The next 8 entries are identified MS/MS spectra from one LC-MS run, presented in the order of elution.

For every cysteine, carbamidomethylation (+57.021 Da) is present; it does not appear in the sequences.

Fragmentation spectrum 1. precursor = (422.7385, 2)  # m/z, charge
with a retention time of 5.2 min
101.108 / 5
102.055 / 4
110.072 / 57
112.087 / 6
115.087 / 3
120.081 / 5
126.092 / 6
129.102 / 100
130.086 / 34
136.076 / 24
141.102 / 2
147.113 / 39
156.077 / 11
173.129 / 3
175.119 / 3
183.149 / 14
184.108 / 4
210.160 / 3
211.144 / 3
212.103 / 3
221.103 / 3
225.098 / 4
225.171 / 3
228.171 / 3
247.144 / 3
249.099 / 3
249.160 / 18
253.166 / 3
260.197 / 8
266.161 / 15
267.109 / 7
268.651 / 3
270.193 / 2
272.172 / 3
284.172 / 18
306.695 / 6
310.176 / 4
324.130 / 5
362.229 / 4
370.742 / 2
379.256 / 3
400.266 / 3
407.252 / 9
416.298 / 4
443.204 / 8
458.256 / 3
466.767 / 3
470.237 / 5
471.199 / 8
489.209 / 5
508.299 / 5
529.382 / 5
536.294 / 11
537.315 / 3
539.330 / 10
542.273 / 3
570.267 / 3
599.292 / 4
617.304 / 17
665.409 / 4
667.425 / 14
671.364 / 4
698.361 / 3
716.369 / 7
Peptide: KVFGEHK (99%)
Modified residues: none | Matched intensity: 57% | Order taken from the database: G4-E5
Marked peaks: 101.108 [a1], 102.055 [imm. E], 110.072 [imm. H], 120.081 [imm. F], 129.102 [y1-H2O], 130.086 [y1-NH3], 147.113 [y1], 210.160 [b2-H2O], 211.144 [b2-NH3], 228.171 [b2], 266.161 [y2-H2O], 284.172 [y2], 324.130 [internal GEH], 470.237 [y4], 471.199 [internal FGEH], 599.292 [y5-H2O], 617.304 [y5], 698.361 [b6], 716.369 [y6]

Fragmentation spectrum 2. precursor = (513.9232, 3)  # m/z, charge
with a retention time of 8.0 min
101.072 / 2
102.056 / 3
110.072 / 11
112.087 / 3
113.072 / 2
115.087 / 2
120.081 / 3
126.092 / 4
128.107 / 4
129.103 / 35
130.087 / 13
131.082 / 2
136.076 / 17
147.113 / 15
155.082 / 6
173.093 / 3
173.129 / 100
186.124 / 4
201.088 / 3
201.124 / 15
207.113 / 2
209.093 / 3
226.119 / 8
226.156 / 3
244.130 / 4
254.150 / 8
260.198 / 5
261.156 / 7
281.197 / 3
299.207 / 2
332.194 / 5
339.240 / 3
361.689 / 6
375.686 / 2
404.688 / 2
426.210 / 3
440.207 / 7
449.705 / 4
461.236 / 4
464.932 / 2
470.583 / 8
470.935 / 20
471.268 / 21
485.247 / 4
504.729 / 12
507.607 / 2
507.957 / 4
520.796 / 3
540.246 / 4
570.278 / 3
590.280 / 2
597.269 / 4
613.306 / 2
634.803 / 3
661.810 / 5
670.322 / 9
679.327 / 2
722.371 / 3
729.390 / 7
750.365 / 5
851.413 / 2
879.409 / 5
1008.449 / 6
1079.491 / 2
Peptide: SLAEQRQHEEANK (99%)
Modified residues: none | Matched intensity: 55% | Order taken from the database: S1-L2, Q5-H8
Marked peaks: 101.072 [imm. Q], 102.056 [imm. E], 110.072 [imm. H], 112.087 [imm. R-NH3], 129.103 [y1-H2O], 130.087 [y1-NH3], 131.082 [y2(2+)], 147.113 [y1], 173.093 [internal AE-CO], 173.129 [a2], 201.088 [internal AE], 201.124 [b2], 244.130 [y2-NH3], 254.150 [b3-H2O], 261.156 [y2], 332.194 [y3], 461.236 [y4], 485.247 [internal AEQR], 570.278 [y9(2+)], 590.280 [y5], 634.803 [y10(2+)], 661.810 [y11-NH3(2+)], 670.322 [y11(2+)]

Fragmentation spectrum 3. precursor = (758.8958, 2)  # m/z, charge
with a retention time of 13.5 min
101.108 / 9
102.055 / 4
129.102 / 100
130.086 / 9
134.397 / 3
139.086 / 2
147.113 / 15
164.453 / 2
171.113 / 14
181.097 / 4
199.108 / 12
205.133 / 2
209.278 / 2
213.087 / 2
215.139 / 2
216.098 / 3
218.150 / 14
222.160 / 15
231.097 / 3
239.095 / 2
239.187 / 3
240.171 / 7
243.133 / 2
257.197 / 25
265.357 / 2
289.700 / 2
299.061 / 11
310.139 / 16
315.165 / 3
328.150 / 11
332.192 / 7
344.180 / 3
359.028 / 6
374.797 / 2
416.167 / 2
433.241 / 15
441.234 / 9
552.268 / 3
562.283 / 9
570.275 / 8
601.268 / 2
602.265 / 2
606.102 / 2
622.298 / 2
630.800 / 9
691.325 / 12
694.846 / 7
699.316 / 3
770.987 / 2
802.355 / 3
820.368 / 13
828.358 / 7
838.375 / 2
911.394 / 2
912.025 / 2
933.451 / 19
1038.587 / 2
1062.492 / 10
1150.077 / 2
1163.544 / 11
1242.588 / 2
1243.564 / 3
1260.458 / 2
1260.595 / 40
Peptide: KKPTELEEETNAK (99%)
Modified residues: none | Matched intensity: 84% | Order taken from the database: none
Marked peaks: 101.108 [a1], 102.055 [imm. E], 129.102 [y1-H2O], 130.086 [y1-NH3], 147.113 [y1], 171.113 [internal PT-CO], 181.097 [internal PT-H2O], 199.108 [internal PT], 213.087 [internal TE-H2O], 215.139 [internal EL-CO], 216.098 [internal TN], 218.150 [y2], 231.097 [internal TE], 239.187 [b2-H2O], 240.171 [b2-NH3], 243.133 [internal EL], 257.197 [b2], 310.139 [internal PTE-H2O], 315.165 [y3-NH3], 328.150 [internal PTE], 332.192 [y3], 344.180 [internal TEL], 433.241 [y4], 441.234 [internal PTEL], 562.283 [y5], 570.275 [internal PTELE], 630.800 [y11(2+)], 691.325 [y6], 694.846 [y12(2+)], 699.316 [internal PTELEE], 802.355 [y7-H2O], 820.368 [y7], 933.451 [y8], 1062.492 [y9], 1163.544 [y10], 1242.588 [y11-H2O], 1243.564 [y11-NH3], 1260.595 [y11]

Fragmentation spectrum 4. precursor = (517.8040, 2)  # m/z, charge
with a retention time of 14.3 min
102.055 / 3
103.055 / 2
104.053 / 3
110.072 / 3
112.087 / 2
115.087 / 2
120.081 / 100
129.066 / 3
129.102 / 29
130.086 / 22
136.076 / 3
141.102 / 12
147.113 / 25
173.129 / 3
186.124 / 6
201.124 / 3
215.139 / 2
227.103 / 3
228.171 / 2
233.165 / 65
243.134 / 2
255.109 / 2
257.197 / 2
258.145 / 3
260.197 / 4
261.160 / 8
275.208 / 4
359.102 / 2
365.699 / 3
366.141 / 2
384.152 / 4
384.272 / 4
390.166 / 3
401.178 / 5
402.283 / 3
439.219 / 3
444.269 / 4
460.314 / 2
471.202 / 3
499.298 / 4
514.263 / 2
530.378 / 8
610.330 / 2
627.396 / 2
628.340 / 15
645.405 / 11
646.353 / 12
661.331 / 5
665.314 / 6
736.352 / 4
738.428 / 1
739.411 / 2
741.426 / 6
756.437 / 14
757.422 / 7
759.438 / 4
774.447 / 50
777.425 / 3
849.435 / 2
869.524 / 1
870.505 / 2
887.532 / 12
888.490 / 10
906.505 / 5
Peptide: FIEDRVKK (99%)
Modified residues: none | Matched intensity: 75% | Order taken from the database: none
Marked peaks: 102.055 [imm. E], 112.087 [imm. R-NH3], 120.081 [imm. F], 129.102 [y1-H2O], 130.086 [y1-NH3], 147.113 [y1], 215.139 [internal IE-CO], 228.171 [internal VK], 233.165 [a2], 243.134 [internal IE], 257.197 [y2-H2O], 261.160 [b2], 275.208 [y2], 384.272 [internal RVK], 401.178 [internal EDR], 444.269 [y7(2+)], 499.298 [internal DRVK], 514.263 [internal IEDR], 530.378 [y4], 627.396 [y5-H2O], 645.405 [y5], 661.331 [b5], 756.437 [y6-H2O], 757.422 [y6-NH3], 774.447 [y6], 869.524 [y7-H2O], 870.505 [y7-NH3], 887.532 [y7], 888.490 [b7]

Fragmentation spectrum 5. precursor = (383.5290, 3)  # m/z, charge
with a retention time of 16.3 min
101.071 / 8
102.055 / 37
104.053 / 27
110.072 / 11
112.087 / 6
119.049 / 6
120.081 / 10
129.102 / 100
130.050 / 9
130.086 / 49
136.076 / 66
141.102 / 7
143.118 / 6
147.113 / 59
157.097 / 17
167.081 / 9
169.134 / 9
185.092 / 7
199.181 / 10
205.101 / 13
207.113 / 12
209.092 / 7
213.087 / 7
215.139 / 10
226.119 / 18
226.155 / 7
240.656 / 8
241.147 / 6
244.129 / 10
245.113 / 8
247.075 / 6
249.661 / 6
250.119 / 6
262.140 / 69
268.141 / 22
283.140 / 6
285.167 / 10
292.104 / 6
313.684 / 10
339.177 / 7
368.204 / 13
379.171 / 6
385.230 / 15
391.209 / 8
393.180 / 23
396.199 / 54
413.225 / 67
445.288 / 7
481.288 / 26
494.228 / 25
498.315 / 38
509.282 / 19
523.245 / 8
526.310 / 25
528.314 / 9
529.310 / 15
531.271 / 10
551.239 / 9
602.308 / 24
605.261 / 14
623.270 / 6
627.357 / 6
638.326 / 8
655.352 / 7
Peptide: QRAGLETMDK (99%)
Modified residues: none | Matched intensity: 63% | Order taken from the database: Q1-R2, A3-G4
Marked peaks: 101.071 [a1], 102.055 [imm. E], 104.053 [imm. M], 112.087 [imm. R-NH3], 129.102 [y1-H2O], 130.086 [y1-NH3], 147.113 [y1], 244.129 [y2-H2O], 245.113 [y2-NH3], 247.075 [internal MD], 262.140 [y2], 268.141 [b2-NH3], 285.167 [b2], 339.177 [b3-NH3], 385.230 [a4], 393.180 [y3], 396.199 [b4-NH3], 413.225 [b4], 494.228 [y4], 498.315 [a5], 509.282 [b5-NH3], 526.310 [b5], 605.261 [y5-H2O], 623.270 [y5], 627.357 [a6], 638.326 [b6-NH3], 655.352 [b6]

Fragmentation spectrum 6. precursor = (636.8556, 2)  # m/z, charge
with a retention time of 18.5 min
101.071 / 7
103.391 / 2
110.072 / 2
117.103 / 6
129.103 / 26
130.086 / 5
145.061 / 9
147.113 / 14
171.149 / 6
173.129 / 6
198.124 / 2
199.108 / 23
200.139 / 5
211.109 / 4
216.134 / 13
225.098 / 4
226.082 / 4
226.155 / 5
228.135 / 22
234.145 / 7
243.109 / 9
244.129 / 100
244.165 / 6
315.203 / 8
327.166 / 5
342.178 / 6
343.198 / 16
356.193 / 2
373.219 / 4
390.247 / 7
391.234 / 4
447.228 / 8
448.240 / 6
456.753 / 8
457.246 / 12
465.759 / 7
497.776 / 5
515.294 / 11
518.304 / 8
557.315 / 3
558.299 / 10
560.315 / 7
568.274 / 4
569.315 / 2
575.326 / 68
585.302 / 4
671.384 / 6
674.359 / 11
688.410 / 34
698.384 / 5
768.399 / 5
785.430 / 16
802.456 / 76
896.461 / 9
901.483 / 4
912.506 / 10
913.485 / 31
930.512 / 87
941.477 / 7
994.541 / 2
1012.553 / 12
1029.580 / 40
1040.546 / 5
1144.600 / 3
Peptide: SGVVQNIGQRSK (99%)
Modified residues: none | Matched intensity: 82% | Order taken from the database: S1-G2
Marked peaks: 101.071 [imm. Q], 129.103 [y1-H2O], 130.086 [y1-NH3], 145.061 [b2], 147.113 [y1], 200.139 [internal VQ-CO], 216.134 [a3], 228.135 [internal VQ], 234.145 [y2], 243.109 [internal QN], 244.129 [b3], 315.203 [a4], 342.178 [internal VQN], 343.198 [b4], 356.193 [internal QNI], 373.219 [y3-NH3], 390.247 [y3], 456.753 [y8-H2O(2+)], 457.246 [y8-NH3(2+)], 465.759 [y8(2+)], 515.294 [y9(2+)], 518.304 [y4], 557.315 [y5-H2O], 558.299 [y5-NH3], 568.274 [b6-NH3], 575.326 [y5], 585.302 [b6], 671.384 [y6-NH3], 688.410 [y6], 698.384 [b7], 785.430 [y7-NH3], 802.456 [y7], 912.506 [y8-H2O], 913.485 [y8-NH3], 930.512 [y8], 1012.553 [y9-NH3], 1029.580 [y9]

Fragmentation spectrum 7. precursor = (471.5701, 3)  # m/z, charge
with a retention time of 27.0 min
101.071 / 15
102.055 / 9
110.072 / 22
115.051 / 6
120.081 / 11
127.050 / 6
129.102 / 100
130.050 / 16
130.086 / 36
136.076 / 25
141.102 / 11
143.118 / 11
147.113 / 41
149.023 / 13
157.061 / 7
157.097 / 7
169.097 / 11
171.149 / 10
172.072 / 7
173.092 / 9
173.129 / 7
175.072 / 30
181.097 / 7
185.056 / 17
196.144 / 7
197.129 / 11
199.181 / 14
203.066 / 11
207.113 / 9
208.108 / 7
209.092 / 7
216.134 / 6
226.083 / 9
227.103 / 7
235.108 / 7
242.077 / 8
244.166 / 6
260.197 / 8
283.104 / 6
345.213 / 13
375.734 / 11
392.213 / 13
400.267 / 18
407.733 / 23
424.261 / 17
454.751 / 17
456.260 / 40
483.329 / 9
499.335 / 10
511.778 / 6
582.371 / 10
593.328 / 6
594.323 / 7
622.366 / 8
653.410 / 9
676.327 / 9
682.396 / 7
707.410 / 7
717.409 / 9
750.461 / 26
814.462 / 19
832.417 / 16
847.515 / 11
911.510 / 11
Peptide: DSGNQPPAM[Oxidation]VPRK (99%)
Modified residues: oxidation on M9 | Matched intensity: 54% | Order taken from the database: D1-S2, G3-Q5, A8-M9, P11-R12
Marked peaks: 101.071 [imm. Q], 129.102 [y1-H2O], 130.086 [y1-NH3], 147.113 [y1], 175.072 [a2], 185.056 [b2-H2O], 203.066 [b2], 242.077 [b3-H2O], 375.734 [y7-CH4SO(2+)], 400.267 [y3], 407.733 [y7(2+)], 424.261 [y8-CH4SO(2+)], 456.260 [y8(2+)], 499.335 [y4], 511.778 [y9-NH3(2+)], 582.371 [y5-CH4SO], 653.410 [y6-CH4SO], 717.409 [y6], 750.461 [y7-CH4SO], 814.462 [y7], 847.515 [y8-CH4SO], 911.510 [y8]

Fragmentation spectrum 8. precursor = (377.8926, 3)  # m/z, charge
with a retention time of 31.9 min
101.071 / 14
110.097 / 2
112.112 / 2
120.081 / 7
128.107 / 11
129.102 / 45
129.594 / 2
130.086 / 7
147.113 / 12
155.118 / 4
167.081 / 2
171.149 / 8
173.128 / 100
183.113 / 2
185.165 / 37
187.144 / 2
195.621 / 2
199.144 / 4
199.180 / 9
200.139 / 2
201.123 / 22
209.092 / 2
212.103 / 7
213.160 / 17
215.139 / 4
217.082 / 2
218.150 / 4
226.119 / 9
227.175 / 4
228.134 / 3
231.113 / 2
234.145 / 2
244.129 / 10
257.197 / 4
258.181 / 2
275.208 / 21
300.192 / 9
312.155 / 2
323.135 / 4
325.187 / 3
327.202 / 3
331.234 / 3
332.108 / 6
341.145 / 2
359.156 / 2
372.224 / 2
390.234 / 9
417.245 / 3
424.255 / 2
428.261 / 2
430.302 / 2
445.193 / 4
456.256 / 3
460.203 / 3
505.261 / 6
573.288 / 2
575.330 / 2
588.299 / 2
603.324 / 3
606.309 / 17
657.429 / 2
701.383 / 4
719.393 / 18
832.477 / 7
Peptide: TVVLLTDDKK (99%)
Modified residues: none | Matched intensity: 79% | Order taken from the database: T1-V2
Marked peaks: 129.102 [y1-H2O], 129.594 [y2-NH3(2+)], 130.086 [y1-NH3], 147.113 [y1], 171.149 [internal VV-CO], 173.128 [a2], 183.113 [b2-H2O], 185.165 [internal VL-CO], 187.144 [internal LT-CO], 195.621 [y3(2+)], 199.144 [internal VV], 199.180 [internal LL-CO], 201.123 [b2], 213.160 [internal VL], 215.139 [internal LT], 217.082 [internal TD], 227.175 [internal LL], 244.129 [y4-H2O(2+)], 257.197 [y2-H2O], 258.181 [y2-NH3], 275.208 [y2], 300.192 [b3], 332.108 [internal TDD], 359.156 [internal DDK], 372.224 [y3-H2O], 390.234 [y3], 445.193 [internal LTDD], 460.203 [internal TDDK], 505.261 [y4], 588.299 [y5-H2O], 606.309 [y5], 701.383 [y6-H2O], 719.393 [y6], 832.477 [y7]

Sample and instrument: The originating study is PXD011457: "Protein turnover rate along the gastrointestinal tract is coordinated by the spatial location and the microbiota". Sample origin: Mus musculus. Sample conditions: fraction: SAX fraction pH 11. The protease used was trypsin. Precursors were fragmented using HCD.